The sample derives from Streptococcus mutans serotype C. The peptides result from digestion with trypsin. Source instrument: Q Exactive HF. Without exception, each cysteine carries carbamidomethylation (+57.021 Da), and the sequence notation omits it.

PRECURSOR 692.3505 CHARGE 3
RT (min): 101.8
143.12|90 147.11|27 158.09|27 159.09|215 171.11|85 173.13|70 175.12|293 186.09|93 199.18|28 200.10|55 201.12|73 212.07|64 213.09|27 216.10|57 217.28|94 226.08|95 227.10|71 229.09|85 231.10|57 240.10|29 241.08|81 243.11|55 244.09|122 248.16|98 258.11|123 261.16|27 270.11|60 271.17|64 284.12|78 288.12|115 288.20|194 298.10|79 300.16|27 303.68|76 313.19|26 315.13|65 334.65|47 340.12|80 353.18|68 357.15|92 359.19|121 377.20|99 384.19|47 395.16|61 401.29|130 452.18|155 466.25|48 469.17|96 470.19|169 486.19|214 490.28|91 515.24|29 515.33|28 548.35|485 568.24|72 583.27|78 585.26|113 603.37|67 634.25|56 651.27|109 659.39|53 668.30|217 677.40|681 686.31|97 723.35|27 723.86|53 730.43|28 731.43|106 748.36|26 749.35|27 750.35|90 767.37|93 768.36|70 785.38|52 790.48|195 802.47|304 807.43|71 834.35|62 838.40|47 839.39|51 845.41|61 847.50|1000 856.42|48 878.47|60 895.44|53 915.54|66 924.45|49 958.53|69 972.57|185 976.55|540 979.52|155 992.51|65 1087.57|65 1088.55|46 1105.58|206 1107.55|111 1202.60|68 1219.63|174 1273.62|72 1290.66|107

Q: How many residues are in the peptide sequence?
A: A total of 18 residues.

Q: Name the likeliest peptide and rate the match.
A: NNQEVTVANEEGLEFLLR (99%)

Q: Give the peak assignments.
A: 143.12 (int VA-CO), 158.09 (y1-NH3), 171.11 (int VA), 173.13 (int VT-CO), 175.12 (y1), 186.09 (int AN), 201.12 (int VT), 212.07 (b2-NH3), 216.10 (int NE-CO), 226.08 (int NE-H2O), 229.09 (b2), 240.10 (int QE-H2O), 243.11 (int NQ), 244.09 (int NE), 258.11 (int QE), 261.16 (int FL), 271.17 (y2-NH3), 288.20 (y2), 300.16 (int EGL), 315.13 (int ANE), 340.12 (b3-NH3), 357.15 (b3), 401.29 (y3), 469.17 (b4-NH3), 486.19 (b4), 548.35 (y4), 568.24 (b5-NH3), 585.26 (b5), 659.39 (y5-H2O), 668.30 (b6-H2O), 677.40 (y5), 686.31 (b6), 767.37 (b7-H2O), 768.36 (b7-NH3), 785.38 (b7), 790.48 (y6), 838.40 (b8-H2O), 839.39 (b8-NH3), 847.50 (y7), 856.42 (b8), 958.53 (y8-H2O), 976.55 (y8), 1087.57 (y9-H2O), 1088.55 (y9-NH3), 1105.58 (y9), 1202.60 (y10-NH3), 1219.63 (y10), 1290.66 (y11)

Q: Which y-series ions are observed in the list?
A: y1, y2, y3, y4, y5, y6, y7, y8, y9, y10 and y11.